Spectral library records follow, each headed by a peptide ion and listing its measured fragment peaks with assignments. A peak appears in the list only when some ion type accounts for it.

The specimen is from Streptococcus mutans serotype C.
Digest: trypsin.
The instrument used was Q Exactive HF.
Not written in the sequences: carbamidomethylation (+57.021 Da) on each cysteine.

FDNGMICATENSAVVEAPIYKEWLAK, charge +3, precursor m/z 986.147
-----
1817.969  19% "y(16)"
1616.883  16% "y(14)"
1545.865  49% "y(13)"
1446.795  83% "y(12)"
1347.729  71% "y(11)"
1329.722  6% "y(11)-H2O"
1218.681  49% "y(10)"
1147.650  100% "y(9)"
1140.073  6% "y(20)^2"
937.515  28% "y(7)"
900.476  13% "y(16)-H2O^2"
774.446  20% "y(6)"
678.287  7% "b(6)"
646.355  17% "y(5)"
609.842  5% "y(10)^2"
574.327  6% "y(9)^2"
565.204  16% "b(5)"
548.180  23% "b(5)-NH3"
517.311  25% "y(4)"
434.165  23% "b(4)"
418.139  17% "DNGM internal"
333.123  7% "CAT internal"
331.233  7% "y(3)"
303.112  32% "NGM internal"
292.167  6% "YK internal"
287.099  21% "DNG internal"
263.101  23% "b(2)"
235.108  16% "a(2)"
230.077  6% "DN internal"
229.119  6% "VE internal"
218.150  18% "y(2)"
-----
Reliability: confident